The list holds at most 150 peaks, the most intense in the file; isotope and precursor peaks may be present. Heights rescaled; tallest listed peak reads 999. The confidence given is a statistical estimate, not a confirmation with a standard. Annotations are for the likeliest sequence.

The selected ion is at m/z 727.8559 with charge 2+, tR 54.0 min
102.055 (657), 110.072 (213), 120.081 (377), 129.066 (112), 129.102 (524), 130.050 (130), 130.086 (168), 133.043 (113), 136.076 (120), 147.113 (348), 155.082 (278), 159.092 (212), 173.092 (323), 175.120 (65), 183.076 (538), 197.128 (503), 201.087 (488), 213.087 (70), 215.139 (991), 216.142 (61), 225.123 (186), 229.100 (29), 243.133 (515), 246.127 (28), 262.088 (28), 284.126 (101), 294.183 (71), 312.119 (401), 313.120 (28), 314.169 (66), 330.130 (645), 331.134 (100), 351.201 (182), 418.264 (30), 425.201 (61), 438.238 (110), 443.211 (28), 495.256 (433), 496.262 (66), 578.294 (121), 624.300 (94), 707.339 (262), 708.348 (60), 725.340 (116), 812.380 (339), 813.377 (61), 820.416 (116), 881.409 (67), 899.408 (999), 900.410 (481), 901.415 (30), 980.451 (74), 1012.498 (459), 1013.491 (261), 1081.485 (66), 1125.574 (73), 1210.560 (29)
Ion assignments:
147.113  y1 +K
294.183  y2 +F
351.201  y3 +G
438.238  y4 +S
495.256  y5 +G
624.300  y6 +E
725.340  y7 +T
812.380  y8 +S
899.408  y9 +S
1012.498  y10 +L
1125.574  y11 +L
201.087  b2 +EA
330.130  b3 +E
443.211  b4 +L
129.102  y1-H2O
130.086  y1-NH3
707.339  y7-H2O
881.409  y9-H2O
183.076  b2-H2O
312.119  b3-H2O
425.201  b4-H2O
102.055  a1
173.092  a2
215.139  internal-EL-CO
225.123  internal-EL-H2O
243.133  internal-EL
314.169  internal-AEL
120.081  imm(F)
216.142  internal-EL-CO isotope
313.120  b3-H2O isotope
331.134  b3 isotope
496.262  y5 isotope
708.348  y7-H2O isotope
813.377  y8 isotope
900.410  y9 isotope
901.415  y9 2nd isotope
Ranked matches: {"EAELLSSTEGSGFK": "99%"}
Modified residues: none
Elemental formula: C62H99N15O25
Calculated mass: 1453.6937 Da
Precursor error: +2.5 ppm
Bonds covered: 12 of 13

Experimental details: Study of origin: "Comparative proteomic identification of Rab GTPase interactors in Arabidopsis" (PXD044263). Derived from Arabidopsis thaliana. Sample details: strain: Col-0; material: roots; treatment: naphthyl acetic acid; dose: 5 µM; time: 3 days after treatment (17 days growth); medium: 0.3x Murashige and Skoog, 1% sucrose, liquid; extract: anti-GFP co-immunoprecipitation of crosslinked microsomes. Cleavage enzyme: trypsin. Mass spectrometer used: Q Exactive.